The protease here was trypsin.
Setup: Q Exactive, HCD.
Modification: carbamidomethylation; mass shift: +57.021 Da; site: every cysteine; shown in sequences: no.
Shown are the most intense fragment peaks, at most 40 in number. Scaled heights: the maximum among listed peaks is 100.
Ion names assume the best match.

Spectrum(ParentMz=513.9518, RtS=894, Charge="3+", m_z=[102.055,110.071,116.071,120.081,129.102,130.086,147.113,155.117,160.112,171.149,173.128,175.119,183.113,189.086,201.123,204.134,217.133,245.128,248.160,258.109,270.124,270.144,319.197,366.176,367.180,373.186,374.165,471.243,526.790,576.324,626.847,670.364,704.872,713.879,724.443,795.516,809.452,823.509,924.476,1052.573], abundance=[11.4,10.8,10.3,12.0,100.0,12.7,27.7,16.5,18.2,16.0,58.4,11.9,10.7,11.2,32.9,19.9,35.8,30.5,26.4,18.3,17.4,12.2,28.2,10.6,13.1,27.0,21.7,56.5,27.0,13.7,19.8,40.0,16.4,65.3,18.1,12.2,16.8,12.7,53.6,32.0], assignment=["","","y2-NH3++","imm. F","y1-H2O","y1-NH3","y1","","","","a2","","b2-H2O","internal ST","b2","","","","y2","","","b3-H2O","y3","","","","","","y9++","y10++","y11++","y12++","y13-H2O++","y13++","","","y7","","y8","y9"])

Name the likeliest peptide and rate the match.
LSSTVKDTNFKATK, 99%

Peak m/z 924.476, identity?
The signal at m/z 924.476 corresponds to y8, namely the last 8 residues (DTNFKATK), charge 1+.

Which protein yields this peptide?
Titin (TTN, Q8WZ42), residues 14760 to 14773.

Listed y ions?
y1, y2, y3, y7, y8, y9, y10, y11, y12 and y13.

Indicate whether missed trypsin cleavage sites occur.
Uncut after K6 and K11; total 2.